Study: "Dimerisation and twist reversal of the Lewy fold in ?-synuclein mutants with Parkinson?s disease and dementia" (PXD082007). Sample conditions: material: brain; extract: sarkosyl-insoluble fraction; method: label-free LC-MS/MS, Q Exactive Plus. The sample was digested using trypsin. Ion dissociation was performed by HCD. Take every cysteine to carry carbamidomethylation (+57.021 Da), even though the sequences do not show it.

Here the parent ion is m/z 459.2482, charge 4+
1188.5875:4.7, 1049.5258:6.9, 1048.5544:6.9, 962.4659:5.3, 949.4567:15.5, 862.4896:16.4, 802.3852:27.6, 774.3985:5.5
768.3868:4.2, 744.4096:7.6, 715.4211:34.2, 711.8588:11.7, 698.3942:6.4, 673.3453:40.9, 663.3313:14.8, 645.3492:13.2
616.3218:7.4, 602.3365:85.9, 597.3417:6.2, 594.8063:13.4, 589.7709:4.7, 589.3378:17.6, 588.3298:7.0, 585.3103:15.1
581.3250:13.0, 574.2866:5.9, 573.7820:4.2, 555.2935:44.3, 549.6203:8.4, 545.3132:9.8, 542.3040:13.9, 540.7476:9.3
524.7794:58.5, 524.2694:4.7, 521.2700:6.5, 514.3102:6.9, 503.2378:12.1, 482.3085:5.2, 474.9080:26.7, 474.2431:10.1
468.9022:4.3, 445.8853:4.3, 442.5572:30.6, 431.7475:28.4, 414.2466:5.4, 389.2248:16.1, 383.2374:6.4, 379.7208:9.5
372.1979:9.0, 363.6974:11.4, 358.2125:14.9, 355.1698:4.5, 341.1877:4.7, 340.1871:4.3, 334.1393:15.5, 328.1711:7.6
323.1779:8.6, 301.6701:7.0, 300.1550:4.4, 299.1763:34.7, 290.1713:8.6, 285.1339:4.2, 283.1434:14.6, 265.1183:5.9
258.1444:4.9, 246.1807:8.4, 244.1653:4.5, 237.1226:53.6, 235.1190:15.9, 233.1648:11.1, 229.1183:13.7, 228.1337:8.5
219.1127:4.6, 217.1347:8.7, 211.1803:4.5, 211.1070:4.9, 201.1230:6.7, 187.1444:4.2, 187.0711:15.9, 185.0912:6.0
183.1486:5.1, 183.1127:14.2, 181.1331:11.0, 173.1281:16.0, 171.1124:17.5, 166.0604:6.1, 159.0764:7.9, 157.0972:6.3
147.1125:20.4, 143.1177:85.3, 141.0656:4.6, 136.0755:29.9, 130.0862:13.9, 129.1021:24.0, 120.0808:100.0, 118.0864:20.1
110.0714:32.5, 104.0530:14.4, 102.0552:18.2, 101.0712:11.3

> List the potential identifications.
- GLSRQMIGEFLGNRQK, 99%

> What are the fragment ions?
101.0712 imm. Q, 102.0552 imm. E, 104.0530 imm. M, 120.0808 imm. F, 129.1021 y1-H2O, 130.0862 y1-NH3, 143.1177 a2, 147.1125 y1, 159.0764 internal-GE-CO, 171.1124 b2, 173.1281 internal-LS-CO, 183.1127 internal-LS-H2O, 187.0711 internal-GE, 201.1230 internal-LS, 258.1444 b3, 300.1550 internal-IGE, 301.6701 y5++, 328.1711 b6-H2O++, 334.1393 internal-GEF, 358.2125 y6++, 372.1979 internal-SRQ, 414.2466 b4, 431.7475 y7++, 474.2431 y12+++, 503.2378 internal-SRQM, 514.3102 a5, 524.7794 y9++, 542.3040 b5, 545.3132 y4, 555.2935 y14+++, 581.3250 y10++, 585.3103 y5-NH3, 602.3365 y5, 645.3492 a6, 673.3453 b6, 698.3942 y6-NH3, 715.4211 y6, 862.4896 y7, 1048.5544 y9

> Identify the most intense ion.
The peak at m/z 120.0808 is imm. F: the immonium ion of phenylalanine.